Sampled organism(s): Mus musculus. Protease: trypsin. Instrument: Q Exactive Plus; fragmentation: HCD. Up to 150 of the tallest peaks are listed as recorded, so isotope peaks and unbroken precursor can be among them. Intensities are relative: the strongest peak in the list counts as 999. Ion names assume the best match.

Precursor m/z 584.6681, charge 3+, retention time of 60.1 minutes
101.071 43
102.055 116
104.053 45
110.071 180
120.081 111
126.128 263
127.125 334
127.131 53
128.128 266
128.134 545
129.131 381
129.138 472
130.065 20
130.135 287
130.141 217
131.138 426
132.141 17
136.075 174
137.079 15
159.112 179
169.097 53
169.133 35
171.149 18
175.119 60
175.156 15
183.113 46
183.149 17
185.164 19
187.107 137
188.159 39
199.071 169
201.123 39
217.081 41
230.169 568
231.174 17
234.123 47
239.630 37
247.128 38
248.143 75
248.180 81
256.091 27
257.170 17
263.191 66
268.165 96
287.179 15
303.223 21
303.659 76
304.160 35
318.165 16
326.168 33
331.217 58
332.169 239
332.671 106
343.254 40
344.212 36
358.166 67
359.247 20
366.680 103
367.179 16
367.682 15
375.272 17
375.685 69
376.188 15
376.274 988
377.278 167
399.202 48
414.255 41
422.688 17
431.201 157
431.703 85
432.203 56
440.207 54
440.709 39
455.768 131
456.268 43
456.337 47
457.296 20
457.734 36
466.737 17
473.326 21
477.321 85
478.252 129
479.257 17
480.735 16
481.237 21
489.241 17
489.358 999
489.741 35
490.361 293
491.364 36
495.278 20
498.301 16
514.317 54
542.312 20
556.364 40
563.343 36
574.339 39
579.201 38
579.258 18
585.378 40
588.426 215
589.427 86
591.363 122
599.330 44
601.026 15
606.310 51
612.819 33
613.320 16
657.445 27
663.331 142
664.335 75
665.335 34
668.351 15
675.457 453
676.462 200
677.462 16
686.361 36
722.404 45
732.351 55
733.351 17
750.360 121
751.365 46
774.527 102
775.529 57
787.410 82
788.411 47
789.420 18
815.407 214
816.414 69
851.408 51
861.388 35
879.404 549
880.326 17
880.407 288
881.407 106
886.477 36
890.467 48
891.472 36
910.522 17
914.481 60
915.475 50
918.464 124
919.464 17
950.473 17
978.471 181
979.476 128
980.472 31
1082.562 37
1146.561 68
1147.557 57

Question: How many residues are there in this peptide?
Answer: 12 residues in total.

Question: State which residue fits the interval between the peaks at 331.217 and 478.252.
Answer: With a residue mass of 147.035, methionine (M) with oxidation matches the gap of 147.035.

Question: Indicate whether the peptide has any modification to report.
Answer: Yes, it bears a TMT 6/10/11-plex tag on the N-terminus, oxidation on M2 and a TMT 6/10/11-plex tag on K12.

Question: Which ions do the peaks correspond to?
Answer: y2 at 489.358, y1 at 376.274, cleaved tag at 230.169, b6 at 879.404, reporter ion at 128.134, reporter ion at 129.138, y4 at 675.457, reporter ion at 131.138, reporter ion at 129.131, reporter ion at 127.125, y2 M+1 at 490.361, b6 M+1 at 880.407, reporter ion at 130.135, reporter ion at 128.128, reporter ion at 126.128, reporter ion at 130.141, y3 at 588.426, b6-CH4SO at 815.407, y4 M+1 at 676.462, b7 at 978.471, internal VS-CO at 159.112, internal SE-H2O at 199.071, y1 M+1 at 377.278, b4 at 663.331, internal VS at 187.107, b2 at 478.252, b7 M+1 at 979.476, b5 at 750.360, E immonium at 102.055, b6 M+2 at 881.407, y5 at 774.527, y3 M+1 at 589.427, b4 M+1 at 664.335, b6-CH4SO M+1 at 816.414, b9-H2O at 1146.561, b7-CH4SO at 914.481, b1 at 331.217, y5 M+1 at 775.529, b9-H2O M+1 at 1147.557, b5-H2O at 732.351, internal VS-H2O at 169.097, reporter ion at 127.131, b3 at 606.310, a6 at 851.408, b5 M+1 at 751.365, M immonium at 104.053, b4-CH4SO at 599.330, Q immonium at 101.071, internal SE at 217.081, b2-CH4SO at 414.255, b5-CH4SO at 686.361, y2 M+2 at 491.364, b6-H2O at 861.388, b4 M+2 at 665.335, b7 M+2 at 980.472, y4-H2O at 657.445, a1 at 303.223, b3-CH4SO at 542.312, y1-NH3 at 359.247, reporter ion M+1 at 132.141, cleaved tag M+1 at 231.174, a7 at 950.473, b2 M+1 at 479.257, b5-H2O M+1 at 733.351, y4 M+2 at 677.462

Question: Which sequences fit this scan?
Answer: [+229.1629]-TM[+15.9949]QGSEVVSVLK[+229.1629]
Posterior probability: 99%

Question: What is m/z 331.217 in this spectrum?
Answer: That's b1 at m/z 331.217, in other words the first residue (T), charge 1+.

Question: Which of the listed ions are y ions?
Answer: y1, y2, y3, y4 and y5.